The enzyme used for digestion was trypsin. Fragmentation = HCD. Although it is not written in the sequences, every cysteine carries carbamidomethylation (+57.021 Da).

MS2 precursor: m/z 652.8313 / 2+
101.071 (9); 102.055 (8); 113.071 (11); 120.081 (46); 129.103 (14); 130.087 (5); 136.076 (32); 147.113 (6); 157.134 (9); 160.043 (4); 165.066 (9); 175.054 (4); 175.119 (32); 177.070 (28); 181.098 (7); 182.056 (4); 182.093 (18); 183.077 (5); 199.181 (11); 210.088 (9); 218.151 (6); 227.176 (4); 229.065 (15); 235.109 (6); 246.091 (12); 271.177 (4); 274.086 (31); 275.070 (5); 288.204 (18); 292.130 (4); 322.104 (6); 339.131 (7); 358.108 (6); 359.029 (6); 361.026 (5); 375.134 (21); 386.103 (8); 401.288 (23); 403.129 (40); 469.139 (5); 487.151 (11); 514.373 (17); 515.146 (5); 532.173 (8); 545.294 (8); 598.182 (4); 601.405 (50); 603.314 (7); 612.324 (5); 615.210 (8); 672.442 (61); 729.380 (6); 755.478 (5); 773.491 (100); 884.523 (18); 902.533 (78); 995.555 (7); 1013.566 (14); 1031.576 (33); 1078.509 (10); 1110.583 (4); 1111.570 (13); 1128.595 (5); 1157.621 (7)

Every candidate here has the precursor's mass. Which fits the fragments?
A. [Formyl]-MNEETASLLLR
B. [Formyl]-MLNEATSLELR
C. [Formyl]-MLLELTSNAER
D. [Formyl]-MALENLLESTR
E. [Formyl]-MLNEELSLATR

The peptide is [Formyl]-MNEETASLLLR (A).

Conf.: 90%
Annotated peaks:
102.055 immonium E
160.043 b1
175.119 y1
199.181 LL-CO internal
227.176 LL internal
246.091 a2
271.177 y2-NH3
274.086 b2
288.204 y2
375.134 a3
386.103 b3-NH3
401.288 y3
403.129 b3
514.373 y4
515.146 b4-NH3
532.173 b4
601.405 y5
615.210 b5-H2O
672.442 y6
755.478 y7-H2O
773.491 y7
884.523 y8-H2O
902.533 y8
1013.566 y9-H2O
1031.576 y9
1128.595 y10-NH3